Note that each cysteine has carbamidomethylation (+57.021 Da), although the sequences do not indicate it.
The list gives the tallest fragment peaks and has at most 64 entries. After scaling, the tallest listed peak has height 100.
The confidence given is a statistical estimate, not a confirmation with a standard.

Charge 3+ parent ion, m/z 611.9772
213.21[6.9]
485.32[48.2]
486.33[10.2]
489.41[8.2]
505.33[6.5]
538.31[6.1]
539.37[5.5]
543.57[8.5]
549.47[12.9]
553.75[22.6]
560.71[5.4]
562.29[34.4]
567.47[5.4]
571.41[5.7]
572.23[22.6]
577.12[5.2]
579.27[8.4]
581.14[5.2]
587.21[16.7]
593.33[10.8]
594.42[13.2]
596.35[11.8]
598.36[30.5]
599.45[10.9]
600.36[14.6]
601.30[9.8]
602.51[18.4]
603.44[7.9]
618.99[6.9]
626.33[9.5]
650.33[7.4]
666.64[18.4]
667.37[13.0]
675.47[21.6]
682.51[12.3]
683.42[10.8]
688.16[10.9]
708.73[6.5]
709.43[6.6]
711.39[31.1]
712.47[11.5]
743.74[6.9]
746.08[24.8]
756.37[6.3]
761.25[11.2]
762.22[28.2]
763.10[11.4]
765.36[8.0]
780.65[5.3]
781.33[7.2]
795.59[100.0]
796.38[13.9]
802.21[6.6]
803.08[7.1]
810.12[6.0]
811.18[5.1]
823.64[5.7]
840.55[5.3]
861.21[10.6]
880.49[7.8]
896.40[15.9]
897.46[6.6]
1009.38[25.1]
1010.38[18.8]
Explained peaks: y5 (485.32), y6 (598.36), y7 (711.39), y8 (840.55), b6 (765.36), b7 (880.49), b9²⁺ (562.29), b10²⁺ (618.99), b11²⁺ (675.47), b13²⁺ (780.65), y5+i (486.33), y6+i (599.45), y7+i (712.47)
Top candidate: SCRDFVDNELIPIAGK
Reliability: firm
Formula: C79H128N22O26S | Theoretical neutral mass: 1832.9091 Da | Intensity explained: 26% | Bonds covered: 7 of 15 | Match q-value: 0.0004 | Measured neutral mass: 1832.910 Da

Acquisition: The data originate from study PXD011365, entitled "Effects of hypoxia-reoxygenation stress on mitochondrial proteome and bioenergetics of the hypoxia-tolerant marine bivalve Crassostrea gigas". Organism: Magallana gigas. The sample: material: gill mitochondria; extract: phosphoprotein-enriched mitochondrial proteins. Digestion protease: trypsin. Fragments were measured at unit resolution, so match them within 0.5 m/z.